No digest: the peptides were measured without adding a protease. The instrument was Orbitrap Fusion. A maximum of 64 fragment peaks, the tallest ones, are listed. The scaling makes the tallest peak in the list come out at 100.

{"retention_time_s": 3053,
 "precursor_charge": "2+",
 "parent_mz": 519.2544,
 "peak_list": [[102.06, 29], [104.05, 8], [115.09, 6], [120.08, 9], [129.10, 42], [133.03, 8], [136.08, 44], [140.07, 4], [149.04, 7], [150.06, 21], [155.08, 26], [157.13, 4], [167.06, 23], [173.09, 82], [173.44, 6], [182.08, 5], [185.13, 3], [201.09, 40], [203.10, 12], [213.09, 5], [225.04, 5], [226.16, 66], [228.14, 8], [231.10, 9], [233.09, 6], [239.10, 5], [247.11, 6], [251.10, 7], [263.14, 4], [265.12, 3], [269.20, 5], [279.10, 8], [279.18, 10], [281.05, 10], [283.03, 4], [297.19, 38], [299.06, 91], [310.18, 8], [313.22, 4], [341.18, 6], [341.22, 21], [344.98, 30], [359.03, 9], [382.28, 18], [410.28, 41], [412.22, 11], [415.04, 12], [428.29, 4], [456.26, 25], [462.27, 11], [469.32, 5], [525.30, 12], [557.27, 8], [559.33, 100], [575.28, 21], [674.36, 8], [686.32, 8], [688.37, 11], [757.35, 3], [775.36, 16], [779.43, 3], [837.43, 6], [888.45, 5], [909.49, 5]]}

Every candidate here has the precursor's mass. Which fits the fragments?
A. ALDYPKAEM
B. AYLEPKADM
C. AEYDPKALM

Answer: C, AEYDPKALM. Matched b and y ions stand at 6 for A, 2 for B and 9 for C.

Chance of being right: 99%
Peaks accounted for: 150.06: y1 | 263.14: y2 | 462.27: y4 | 559.33: y5 | 674.36: y6 | 837.43: y7 | 201.09: b2 | 775.36: b7 | 888.45: b8 | 686.32: b6-H2O | 757.35: b7-H2O | 173.09: a2 | 297.19: int. PKA | 313.22: int. KAL | 341.18: int. DPK | 410.28: int. PKAL | 412.22: int. DPKA | 102.06: imm(E) | 104.05: imm(M) | 136.08: imm(Y)